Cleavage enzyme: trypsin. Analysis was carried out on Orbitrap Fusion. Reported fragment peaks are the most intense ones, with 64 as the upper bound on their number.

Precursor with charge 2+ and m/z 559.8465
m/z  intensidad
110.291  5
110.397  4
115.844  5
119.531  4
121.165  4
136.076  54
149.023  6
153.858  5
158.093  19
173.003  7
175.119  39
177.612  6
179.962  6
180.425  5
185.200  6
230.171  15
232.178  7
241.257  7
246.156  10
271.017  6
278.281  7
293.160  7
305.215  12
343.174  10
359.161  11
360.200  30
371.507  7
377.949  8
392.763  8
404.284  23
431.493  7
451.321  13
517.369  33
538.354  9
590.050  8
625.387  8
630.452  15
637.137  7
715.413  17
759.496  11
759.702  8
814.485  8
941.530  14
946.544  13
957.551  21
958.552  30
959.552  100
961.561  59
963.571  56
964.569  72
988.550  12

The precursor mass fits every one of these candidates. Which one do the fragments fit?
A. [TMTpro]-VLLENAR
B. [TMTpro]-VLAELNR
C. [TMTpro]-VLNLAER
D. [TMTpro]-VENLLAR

Answer A: [TMTpro]-VLLENAR. The b and y ion matches total 8 for A, 4 for B, 4 for C and 4 for D.

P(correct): 0.98
Peak identities:
175.12 y1
246.16 y2
360.20 y3
715.41 y6
404.28 b1
517.37 b2
630.45 b3
759.50 b4
158.09 y1-NH3
343.17 y3-NH3
305.22 intact tag